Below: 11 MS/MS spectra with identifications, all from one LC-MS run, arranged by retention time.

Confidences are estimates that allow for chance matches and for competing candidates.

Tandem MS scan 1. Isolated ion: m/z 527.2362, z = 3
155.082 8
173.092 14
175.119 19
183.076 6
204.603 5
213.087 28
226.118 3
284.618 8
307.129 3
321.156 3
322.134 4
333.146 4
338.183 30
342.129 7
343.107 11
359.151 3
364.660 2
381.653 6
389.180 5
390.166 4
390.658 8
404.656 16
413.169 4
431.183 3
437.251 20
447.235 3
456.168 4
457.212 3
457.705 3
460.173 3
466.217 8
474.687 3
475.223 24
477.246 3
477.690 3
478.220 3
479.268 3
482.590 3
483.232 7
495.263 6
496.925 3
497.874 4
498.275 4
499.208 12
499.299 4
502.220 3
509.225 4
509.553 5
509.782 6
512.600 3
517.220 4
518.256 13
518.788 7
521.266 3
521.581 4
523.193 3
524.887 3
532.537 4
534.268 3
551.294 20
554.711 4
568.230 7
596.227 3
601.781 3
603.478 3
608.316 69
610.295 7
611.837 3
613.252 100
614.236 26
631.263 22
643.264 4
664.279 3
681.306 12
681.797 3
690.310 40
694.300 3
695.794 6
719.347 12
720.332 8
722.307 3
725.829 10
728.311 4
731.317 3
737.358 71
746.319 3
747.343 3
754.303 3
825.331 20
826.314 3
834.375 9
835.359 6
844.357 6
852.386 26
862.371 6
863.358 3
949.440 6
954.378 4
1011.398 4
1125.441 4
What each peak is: 175.119 is y_1 +R | 338.183 is y_2 +Y | 437.251 is y_3 +V | 551.294 is y_4 +N | 608.316 is y_5 +G | 737.358 is y_6 +E | 852.386 is y_7 +D | 949.440 is y_8 +P | 475.223 is y_8(2+) | 610.295 is y_10(2+) +RN | 690.310 is y_11(2+) +C[Carbamidomethyl] | 725.829 is y_12(2+) +A | 517.220 is b_4 | 631.263 is b_5 +N | 728.311 is b_6 +P | 364.660 is b_6(2+) | 321.156 is y_2-NH3 | 534.268 is y_4-NH3 | 719.347 is y_6-H2O | 720.332 is y_6-NH3 | 834.375 is y_7-H2O | 835.359 is y_7-NH3 | 466.217 is y_8-H2O(2+) | 601.781 is y_10-NH3(2+) | 681.306 is y_11-H2O(2+) | 681.797 is y_11-NH3(2+) | 183.076 is b_2-H2O | 343.107 is b_3-H2O | 499.208 is b_4-H2O | 613.252 is b_5-H2O | 614.236 is b_5-NH3 | 307.129 is b_5-H2O(2+) | 825.331 is b_7-H2O | 826.314 is b_7-NH3 | 413.169 is b_7-H2O(2+) | 954.378 is b_8-H2O | 477.690 is b_8-H2O(2+) | 1011.398 is b_9-H2O | 1125.441 is b_10-H2O | 173.092 is a_2 | 213.087 is int PD | 342.129 is int PDE | 431.183 is int C[Carbamidomethyl]RN | 483.232 is int RNPD | 502.220 is int AC[Carbamidomethyl]RN
Interpretation: EAC[Carbamidomethyl]RNPDEGNVYR
Estimated confidence: 0.99

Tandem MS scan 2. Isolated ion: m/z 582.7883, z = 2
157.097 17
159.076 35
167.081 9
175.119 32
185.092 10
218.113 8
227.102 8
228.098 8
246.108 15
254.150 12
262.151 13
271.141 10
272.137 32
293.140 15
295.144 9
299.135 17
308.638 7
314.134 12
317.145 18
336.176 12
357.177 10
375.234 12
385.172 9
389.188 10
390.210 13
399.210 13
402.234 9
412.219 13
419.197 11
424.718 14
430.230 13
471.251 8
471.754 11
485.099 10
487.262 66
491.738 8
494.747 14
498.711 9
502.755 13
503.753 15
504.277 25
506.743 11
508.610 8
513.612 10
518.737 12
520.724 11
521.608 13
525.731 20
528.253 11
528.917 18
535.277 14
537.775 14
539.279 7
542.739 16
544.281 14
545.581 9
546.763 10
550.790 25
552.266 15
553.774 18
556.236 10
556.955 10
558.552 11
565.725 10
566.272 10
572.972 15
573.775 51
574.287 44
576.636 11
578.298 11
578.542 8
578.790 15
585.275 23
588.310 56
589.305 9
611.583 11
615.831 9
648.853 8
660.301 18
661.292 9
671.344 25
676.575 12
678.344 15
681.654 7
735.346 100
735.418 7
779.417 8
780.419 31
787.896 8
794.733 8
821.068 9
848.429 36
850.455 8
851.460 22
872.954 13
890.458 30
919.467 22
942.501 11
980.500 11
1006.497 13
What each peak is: 175.119 is y_1 +R | 262.151 is y_2 +S | 390.210 is y_3 +Q | 487.262 is y_4 +P | 588.310 is y_5 +T | 735.346 is y_6 +M[Oxidation] | 848.429 is y_7 +L | 424.718 is y_7(2+) | 919.467 is y_8 +A | 1006.497 is y_9 +S | 503.753 is y_9(2+) | 159.076 is b_2 +SA | 246.108 is b_3 +S | 317.145 is b_4 +A | 430.230 is b_5 +L | 671.344 is y_6-CH4SO | 942.501 is y_9-CH4SO | 471.754 is y_9-CH4SO(2+) | 494.747 is y_9-H2O(2+) | 228.098 is b_3-H2O | 299.135 is b_4-H2O | 412.219 is b_5-H2O | 660.301 is b_7-H2O | 218.113 is a_3 | 402.234 is a_5 | 550.790 is precursor-CH4SO(2+) | 419.197 is int SALM[Oxidation]
Interpretation: SASALM[Oxidation]TPQSR
Estimated confidence: 0.99

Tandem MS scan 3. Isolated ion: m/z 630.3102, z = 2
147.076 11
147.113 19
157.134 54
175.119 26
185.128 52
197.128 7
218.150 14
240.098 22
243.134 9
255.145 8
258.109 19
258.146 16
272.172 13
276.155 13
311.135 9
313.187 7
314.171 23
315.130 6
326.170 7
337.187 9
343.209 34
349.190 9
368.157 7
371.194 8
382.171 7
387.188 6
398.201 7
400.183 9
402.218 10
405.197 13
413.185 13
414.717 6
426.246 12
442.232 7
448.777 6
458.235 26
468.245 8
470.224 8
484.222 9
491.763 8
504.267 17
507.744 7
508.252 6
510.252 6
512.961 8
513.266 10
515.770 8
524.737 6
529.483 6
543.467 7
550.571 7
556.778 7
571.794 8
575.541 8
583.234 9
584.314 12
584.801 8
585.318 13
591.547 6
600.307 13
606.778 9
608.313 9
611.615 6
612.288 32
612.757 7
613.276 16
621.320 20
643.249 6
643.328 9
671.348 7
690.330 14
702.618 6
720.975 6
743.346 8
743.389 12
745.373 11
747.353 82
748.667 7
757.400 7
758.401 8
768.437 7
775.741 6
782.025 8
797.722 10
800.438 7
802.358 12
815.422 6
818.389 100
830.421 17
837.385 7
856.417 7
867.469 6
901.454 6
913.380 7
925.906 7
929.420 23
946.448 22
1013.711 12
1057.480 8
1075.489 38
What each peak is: 147.113 is y_1 +K | 276.155 is y_2 +E | 405.197 is y_3 +E | 504.267 is y_4 +V | 690.330 is y_6 +GE | 747.353 is y_7 +G | 818.389 is y_8 +A | 946.448 is y_9 +Q | 1075.489 is y_10 +E | 185.128 is b_2 +AL | 314.171 is b_3 +E | 442.232 is b_4 +Q | 513.266 is b_5 +A | 258.146 is y_2-H2O | 387.188 is y_3-H2O | 929.420 is y_9-NH3 | 1057.480 is y_10-H2O | 157.134 is a_2 | 315.130 is int AGGE | 371.194 is int LEQ
Interpretation: ALEQAGGEVEEK
Estimated confidence: 0.99

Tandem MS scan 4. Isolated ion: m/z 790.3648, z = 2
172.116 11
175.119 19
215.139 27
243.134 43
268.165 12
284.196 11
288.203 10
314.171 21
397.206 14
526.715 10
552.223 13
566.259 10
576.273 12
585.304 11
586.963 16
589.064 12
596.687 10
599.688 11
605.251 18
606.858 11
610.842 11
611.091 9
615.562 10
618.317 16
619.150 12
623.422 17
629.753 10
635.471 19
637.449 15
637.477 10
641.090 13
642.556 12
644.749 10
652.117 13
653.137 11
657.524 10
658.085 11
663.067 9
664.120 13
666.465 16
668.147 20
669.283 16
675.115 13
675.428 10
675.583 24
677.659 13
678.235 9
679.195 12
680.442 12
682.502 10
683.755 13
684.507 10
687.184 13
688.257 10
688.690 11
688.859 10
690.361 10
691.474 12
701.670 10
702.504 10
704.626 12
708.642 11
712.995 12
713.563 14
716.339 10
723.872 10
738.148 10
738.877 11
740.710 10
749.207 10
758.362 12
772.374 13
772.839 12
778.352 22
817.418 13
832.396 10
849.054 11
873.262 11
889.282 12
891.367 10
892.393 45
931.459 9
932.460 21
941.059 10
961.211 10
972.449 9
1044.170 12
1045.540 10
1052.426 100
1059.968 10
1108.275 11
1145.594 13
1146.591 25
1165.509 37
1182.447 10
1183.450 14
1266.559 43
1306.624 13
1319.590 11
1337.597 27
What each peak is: 175.119 is y_1 +R | 288.203 is y_2 +L | 618.317 is y_5 +QDS | 778.352 is y_6 +C[Carbamidomethyl] | 892.393 is y_7 +N | 1052.426 is y_8 +C[Carbamidomethyl] | 526.715 is y_8(2+) | 1165.509 is y_9 +L | 1266.559 is y_10 +T | 1337.597 is y_11 +A | 243.134 is b_2 +LE | 314.171 is b_3 +A | 1319.590 is y_11-H2O | 397.206 is b_4-H2O | 215.139 is a_2
Interpretation: LEATLC[Carbamidomethyl]NC[Carbamidomethyl]QDSLR
Estimated confidence: 0.99

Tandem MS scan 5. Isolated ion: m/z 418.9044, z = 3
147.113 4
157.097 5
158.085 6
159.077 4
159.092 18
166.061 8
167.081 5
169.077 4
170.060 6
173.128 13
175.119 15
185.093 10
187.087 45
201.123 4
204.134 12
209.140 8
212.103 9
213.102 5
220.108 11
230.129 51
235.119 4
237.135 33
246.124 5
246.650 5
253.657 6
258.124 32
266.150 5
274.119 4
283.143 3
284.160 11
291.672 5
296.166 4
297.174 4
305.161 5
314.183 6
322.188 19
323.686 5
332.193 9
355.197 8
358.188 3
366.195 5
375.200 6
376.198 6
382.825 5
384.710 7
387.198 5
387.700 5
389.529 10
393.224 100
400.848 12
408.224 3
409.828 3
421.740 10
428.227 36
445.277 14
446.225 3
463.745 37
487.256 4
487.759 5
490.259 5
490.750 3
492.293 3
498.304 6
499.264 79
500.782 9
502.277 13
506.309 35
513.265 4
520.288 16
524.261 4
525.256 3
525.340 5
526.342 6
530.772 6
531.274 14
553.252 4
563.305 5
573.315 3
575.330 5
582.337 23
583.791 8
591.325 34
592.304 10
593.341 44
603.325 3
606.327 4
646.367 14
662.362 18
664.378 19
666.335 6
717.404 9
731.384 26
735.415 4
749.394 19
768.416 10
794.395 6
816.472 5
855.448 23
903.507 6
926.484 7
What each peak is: 175.119 is y_1 +R | 322.188 is y_2 +F | 393.224 is y_3 +A | 506.309 is y_4 +L | 253.657 is y_4(2+) | 593.341 is y_5 +S | 297.174 is y_5(2+) | 664.378 is y_6 +A | 735.415 is y_7 +A | 237.135 is b_2 +VH | 520.288 is b_5 +PSV | 591.325 is b_6 +A | 296.166 is b_6(2+) | 662.362 is b_7 +A | 749.394 is b_8 +S | 375.200 is b_8(2+) | 305.161 is y_2-NH3 | 376.198 is y_3-NH3 | 575.330 is y_5-H2O | 646.367 is y_6-H2O | 323.686 is y_6-H2O(2+) | 717.404 is y_7-H2O | 816.472 is y_8-H2O | 903.507 is y_9-H2O | 500.782 is y_10-H2O(2+) | 502.277 is b_5-H2O | 573.315 is b_6-H2O | 731.384 is b_8-H2O | 366.195 is b_8-H2O(2+) | 209.140 is a_2 | 492.293 is a_5 | 157.097 is int PS-CO | 159.077 is int AS | 167.081 is int PS-H2O | 173.128 is int SL-CO | 185.093 is int PS | 201.123 is int SL | 235.119 is int HP | 266.150 is int PSV-H2O | 284.160 is int PSV | 355.197 is int PSVA | 513.265 is int PSVAAS
Interpretation: VHPSVAASLAFR
Estimated confidence: 0.99
Likely co-fragmented peptide: AWAASWHIQGK, 3+, precursor 418.88. Ions: 147.113 is y_1 | 204.134 is y_2 | 258.124 is b_2 | 332.193 is y_3 | 445.277 is y_4 | 582.337 is y_5 | 768.416 is y_6 | 855.448 is y_7 | 926.484 is y_8

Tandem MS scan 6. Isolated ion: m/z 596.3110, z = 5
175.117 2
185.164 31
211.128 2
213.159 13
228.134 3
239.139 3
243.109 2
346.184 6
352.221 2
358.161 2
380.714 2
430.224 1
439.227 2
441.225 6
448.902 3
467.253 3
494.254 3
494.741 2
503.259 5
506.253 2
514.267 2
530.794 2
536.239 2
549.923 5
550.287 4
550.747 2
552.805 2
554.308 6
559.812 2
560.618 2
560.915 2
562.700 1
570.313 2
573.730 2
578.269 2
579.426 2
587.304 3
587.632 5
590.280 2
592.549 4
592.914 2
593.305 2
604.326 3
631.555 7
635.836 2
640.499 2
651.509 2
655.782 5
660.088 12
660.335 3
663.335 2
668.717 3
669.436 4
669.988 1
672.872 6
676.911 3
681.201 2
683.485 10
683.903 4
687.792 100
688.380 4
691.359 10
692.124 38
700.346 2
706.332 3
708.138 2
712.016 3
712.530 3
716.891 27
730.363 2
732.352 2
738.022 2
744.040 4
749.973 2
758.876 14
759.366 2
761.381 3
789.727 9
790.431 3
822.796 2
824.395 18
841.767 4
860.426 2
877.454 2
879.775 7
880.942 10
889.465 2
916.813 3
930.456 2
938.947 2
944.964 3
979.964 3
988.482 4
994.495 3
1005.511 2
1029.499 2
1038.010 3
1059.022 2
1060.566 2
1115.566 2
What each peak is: 175.117 is y_1 +R | 441.225 is y_3 +HE | 554.308 is y_4 +L | 691.359 is y_5 +H | 346.184 is y_5(2+) | 790.431 is y_6 +V | 1060.566 is y_9 +GNV | 530.794 is y_9(2+) | 604.326 is y_10(2+) +F | 448.902 is y_11(3+) +H | 730.363 is y_12(2+) +D | 758.876 is y_13(2+) +G | 506.253 is y_13(3+) | 824.395 is y_14(2+) +M | 549.923 is y_14(3+) | 880.942 is y_15(2+) +I | 587.632 is y_15(3+) | 944.964 is y_16(2+) +Q | 994.495 is y_17(2+) +V | 663.335 is y_17(3+) | 1059.022 is y_18(2+) +E | 1115.566 is y_19(2+) +I | 744.040 is y_19(3+) | 789.727 is y_20(3+) +H | 841.767 is y_22(3+) +GV | 879.775 is y_23(3+) +N | 213.159 is b_2 +LV | 877.454 is b_16-NH3(2+) | 185.164 is a_2 | 592.914 is precursor-NH3(5+)
Interpretation: LVQNGVHIEVQIMGDHFGNVVHLHER
Estimated confidence: 0.99

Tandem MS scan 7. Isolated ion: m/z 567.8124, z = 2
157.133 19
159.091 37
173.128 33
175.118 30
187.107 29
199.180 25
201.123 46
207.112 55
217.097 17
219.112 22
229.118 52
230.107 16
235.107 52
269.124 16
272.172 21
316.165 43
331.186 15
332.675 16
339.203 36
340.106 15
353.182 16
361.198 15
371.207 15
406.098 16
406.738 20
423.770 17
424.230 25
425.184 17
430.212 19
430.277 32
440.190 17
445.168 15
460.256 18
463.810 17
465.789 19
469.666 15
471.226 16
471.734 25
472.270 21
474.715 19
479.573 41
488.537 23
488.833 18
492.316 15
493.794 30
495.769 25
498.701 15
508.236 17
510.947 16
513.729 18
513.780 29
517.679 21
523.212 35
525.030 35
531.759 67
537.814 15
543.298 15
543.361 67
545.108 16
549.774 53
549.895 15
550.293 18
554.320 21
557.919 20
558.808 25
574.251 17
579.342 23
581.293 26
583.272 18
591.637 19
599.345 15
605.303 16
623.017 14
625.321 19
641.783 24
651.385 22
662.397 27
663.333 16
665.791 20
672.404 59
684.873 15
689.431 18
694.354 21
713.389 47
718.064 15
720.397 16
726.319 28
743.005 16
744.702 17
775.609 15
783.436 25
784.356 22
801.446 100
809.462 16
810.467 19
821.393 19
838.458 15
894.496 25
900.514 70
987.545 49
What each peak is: 175.118 is y_1 +R | 430.277 is y_4 +AAL | 543.361 is y_5 +I | 672.404 is y_6 +E | 801.446 is y_7 +E | 900.514 is y_8 +V | 987.545 is y_9 +S | 235.107 is b_2 +FS | 783.436 is y_7-H2O | 217.097 is b_2-H2O | 316.165 is b_3-H2O | 574.251 is b_5-H2O | 207.112 is a_2 | 558.808 is precursor-H2O(2+)
Interpretation: FSVEEIAALR
Estimated confidence: 0.99

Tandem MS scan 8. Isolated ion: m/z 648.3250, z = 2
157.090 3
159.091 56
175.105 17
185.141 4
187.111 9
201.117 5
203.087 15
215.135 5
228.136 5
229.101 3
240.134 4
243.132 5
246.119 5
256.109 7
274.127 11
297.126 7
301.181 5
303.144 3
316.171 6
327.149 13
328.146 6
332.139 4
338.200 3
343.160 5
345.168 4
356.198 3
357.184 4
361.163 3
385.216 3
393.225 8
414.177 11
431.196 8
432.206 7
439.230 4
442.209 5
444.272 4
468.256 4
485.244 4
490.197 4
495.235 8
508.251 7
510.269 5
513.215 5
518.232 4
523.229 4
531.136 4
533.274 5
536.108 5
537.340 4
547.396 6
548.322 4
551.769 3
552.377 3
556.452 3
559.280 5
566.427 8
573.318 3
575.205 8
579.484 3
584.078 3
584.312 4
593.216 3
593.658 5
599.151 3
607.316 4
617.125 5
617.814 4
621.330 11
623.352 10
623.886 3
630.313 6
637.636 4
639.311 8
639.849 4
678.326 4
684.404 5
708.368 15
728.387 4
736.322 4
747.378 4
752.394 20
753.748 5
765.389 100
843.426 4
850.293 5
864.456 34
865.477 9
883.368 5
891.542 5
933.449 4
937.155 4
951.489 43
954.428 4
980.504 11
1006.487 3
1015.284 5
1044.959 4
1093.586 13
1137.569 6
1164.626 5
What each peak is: 393.225 is y_3 +AFR | 508.251 is y_4 +D | 621.330 is y_5 +L | 708.368 is y_6 +S | 765.389 is y_7 +G | 864.456 is y_8 +V | 951.489 is y_9 +S | 1137.569 is y_10 +W | 747.378 is y_7-H2O | 327.149 is b_3-H2O | 414.177 is b_4-H2O | 639.311 is precursor-H2O(2+) | 159.091 is imm. W
Interpretation: ASWSVGSLDAFR
Estimated confidence: 0.99

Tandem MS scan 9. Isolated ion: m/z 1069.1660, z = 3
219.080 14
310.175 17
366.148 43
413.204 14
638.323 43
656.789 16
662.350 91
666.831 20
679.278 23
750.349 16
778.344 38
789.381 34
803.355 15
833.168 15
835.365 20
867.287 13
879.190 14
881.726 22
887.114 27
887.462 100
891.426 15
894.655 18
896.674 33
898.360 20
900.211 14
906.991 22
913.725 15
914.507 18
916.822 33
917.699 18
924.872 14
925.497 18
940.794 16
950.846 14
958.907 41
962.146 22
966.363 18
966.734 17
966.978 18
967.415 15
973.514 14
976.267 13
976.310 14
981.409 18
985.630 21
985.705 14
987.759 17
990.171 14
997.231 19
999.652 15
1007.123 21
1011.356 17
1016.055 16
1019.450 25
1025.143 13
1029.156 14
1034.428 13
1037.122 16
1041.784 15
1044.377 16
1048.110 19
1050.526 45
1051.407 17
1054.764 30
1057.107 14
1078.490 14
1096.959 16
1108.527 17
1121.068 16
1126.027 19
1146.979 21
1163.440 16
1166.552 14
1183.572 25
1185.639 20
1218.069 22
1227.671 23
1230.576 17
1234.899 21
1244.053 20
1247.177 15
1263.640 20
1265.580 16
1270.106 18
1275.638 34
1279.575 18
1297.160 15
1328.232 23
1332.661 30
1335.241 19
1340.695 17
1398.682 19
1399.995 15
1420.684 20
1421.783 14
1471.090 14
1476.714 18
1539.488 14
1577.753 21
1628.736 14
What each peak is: 310.175 is y_2 +YK | 662.350 is y_6 | 887.462 is y_8 +PQ | 1050.526 is y_9 +Y | 1275.638 is y_11 +PQ | 638.323 is y_11(2+) | 1332.661 is y_12 +G | 666.831 is y_12(2+) | 1476.714 is y_14 +GS | 1577.753 is y_15 +T | 789.381 is y_15(2+) | 1420.684 is y_27(2+) | 219.080 is b_2 +M[Oxidation]A | 366.148 is b_3 +F | 679.278 is b_6 +PSE | 778.344 is b_7 +V | 835.365 is b_8 +G | 1019.450 is b_10 +PS | 1279.575 is b_12 +PY | 1628.736 is b_15 +YSV | 750.349 is a_7 | 413.204 is int PSEV
Interpretation: M[Oxidation]AFPSEVGPSPYYSVTGSGPQYPQPPTGYK
Estimated confidence: 0.99

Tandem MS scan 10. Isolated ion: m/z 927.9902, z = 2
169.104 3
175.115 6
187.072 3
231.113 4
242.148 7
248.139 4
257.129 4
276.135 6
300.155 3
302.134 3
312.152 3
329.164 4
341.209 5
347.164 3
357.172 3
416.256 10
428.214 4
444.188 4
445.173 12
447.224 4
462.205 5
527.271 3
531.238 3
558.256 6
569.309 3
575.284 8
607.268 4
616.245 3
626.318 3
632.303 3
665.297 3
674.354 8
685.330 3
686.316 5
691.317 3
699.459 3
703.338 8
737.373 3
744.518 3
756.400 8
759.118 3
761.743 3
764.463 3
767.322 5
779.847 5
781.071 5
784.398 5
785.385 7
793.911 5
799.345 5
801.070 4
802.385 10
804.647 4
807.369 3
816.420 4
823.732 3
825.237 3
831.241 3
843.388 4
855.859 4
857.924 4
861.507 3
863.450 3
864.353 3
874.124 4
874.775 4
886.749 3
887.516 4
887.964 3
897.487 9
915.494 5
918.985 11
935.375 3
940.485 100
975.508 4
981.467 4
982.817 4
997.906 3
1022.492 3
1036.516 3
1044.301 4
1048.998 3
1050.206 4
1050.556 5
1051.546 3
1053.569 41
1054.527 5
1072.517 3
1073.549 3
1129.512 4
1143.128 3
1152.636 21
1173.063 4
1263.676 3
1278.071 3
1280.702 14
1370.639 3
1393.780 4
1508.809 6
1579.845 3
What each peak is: 756.400 is y_6 | 940.485 is y_8 +PS | 1053.569 is y_9 +L | 1152.636 is y_10 +V | 1280.702 is y_11 +Q | 1393.780 is y_12 +L | 1508.809 is y_13 +D | 1579.845 is y_14 +A | 276.135 is b_2 +QF | 575.284 is b_5 +ADL | 703.338 is b_6 +Q | 915.494 is b_8 +VL | 1263.676 is y_11-NH3 | 329.164 is b_3-H2O | 444.188 is b_4-H2O | 445.173 is b_4-NH3 | 558.256 is b_5-NH3 | 685.330 is b_6-H2O | 686.316 is b_6-NH3 | 784.398 is b_7-H2O | 785.385 is b_7-NH3 | 897.487 is b_8-H2O | 248.139 is a_2 | 918.985 is precursor-H2O(2+) | 187.072 is int AD | 242.148 is int LQ | 300.155 is int ADL | 428.214 is int ADLQ | 447.224 is int FADL
Interpretation: QFADLQVLPSPQDIQR
Estimated confidence: 0.99

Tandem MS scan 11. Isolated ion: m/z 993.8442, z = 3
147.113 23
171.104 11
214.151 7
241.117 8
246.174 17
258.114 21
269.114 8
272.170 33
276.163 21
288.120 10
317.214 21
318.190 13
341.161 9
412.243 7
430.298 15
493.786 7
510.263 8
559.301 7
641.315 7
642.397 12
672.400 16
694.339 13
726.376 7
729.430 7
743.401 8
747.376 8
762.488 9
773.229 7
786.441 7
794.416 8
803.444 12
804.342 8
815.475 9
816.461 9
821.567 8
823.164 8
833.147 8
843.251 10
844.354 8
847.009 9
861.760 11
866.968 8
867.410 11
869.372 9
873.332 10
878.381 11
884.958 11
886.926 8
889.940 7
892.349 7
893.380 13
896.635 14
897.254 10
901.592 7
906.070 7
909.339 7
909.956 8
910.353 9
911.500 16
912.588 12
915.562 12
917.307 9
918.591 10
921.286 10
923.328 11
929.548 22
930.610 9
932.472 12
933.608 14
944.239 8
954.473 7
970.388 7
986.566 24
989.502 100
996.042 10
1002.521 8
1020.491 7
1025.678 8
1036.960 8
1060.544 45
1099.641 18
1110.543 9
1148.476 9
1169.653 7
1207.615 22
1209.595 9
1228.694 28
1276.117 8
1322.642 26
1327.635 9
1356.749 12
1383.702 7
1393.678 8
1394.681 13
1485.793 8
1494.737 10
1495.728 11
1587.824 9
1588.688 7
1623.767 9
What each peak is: 147.113 is y_1 +K | 317.214 is y_3 +AV | 430.298 is y_4 +L | 672.400 is y_6 +NQ | 803.444 is y_7 +M | 989.502 is y_9 +GE | 1060.544 is y_10 +A | 1207.615 is y_11 +F | 1322.642 is y_12 +D | 1393.678 is y_13 +A | 1494.737 is y_14 +T | 1623.767 is y_15 +E | 272.170 is b_5(2+) | 642.397 is b_6 +V | 729.430 is b_7 +S | 816.461 is b_8 +S | 929.548 is b_9 +I | 986.566 is b_10 +G | 493.786 is b_10(2+) | 1099.641 is b_11 +L | 1228.694 is b_12 +E | 1356.749 is b_13 +Q | 1485.793 is b_14 +E | 743.401 is b_14(2+) | 867.410 is y_16-H2O(2+) | 288.120 is int TAD | 1394.681 is y_13+i | 1495.728 is y_14+i
Interpretation: VAFKPVSSIGLEQETADFAGEMNQLAVK
Estimated confidence: 0.99

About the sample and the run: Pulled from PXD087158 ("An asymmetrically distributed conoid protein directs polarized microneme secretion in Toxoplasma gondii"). Source organism: Toxoplasma gondii ME49. Biotinylated proteins enriched on streptavidin magnetic beads, separated by SDS-PAGE, in-gel reduced, alkylated and trypsin-digested; peptides analysed by LC-MS/MS on Orbitrap Astral and Orbitrap Eclipse. The sample: extract: streptavidin enrichment of biotinylated proteins, in-gel tryptic digest. Digestion of the proteins employed trypsin.